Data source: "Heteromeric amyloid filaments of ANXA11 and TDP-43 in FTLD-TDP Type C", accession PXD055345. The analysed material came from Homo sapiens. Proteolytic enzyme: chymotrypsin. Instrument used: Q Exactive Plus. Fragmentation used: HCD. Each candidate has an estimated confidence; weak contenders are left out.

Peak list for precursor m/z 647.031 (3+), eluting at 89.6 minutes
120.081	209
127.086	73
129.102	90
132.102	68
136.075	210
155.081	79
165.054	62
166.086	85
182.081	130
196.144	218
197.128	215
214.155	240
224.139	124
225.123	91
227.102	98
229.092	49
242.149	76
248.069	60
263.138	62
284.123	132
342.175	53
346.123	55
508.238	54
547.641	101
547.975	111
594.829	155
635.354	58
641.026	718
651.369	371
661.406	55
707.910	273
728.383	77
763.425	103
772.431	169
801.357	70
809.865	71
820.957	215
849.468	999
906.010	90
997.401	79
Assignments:
y1	182.08
y5	661.41
y9++	594.83
y10++	651.37
y11++	707.91
y12++	772.43
y13++	820.96
y13+++	547.64
y14++	849.47
y15++	906.01
b2	242.15
y12-H2O++	763.43
b2-H2O	224.14
b2-NH3	225.12
b5-NH3	508.24
a2	214.16
p-H2O+++	641.03
int. GP-CO	127.09
int. GP	155.08
int. PE	227.10
int. GPE	284.12
Imm-Y	136.08
y13+++ iso1	547.98
Peptide candidates:
1) QLGPEILQRENPRLIY (99%)
Modified residues: none
Molecular formula: C87H143N25O25
Calculated mass: 1938.0687 Da
Backbone bonds with an ion: 9 of 15
Source protein: Alpha-methylacyl-CoA racemase (AMACR, Q9UHK6)
Position in protein: 89-104
Species: Homo sapiens
Measured neutral mass: 1938.071 Da
Order not shown by the fragments: Q8-N11, P12-I15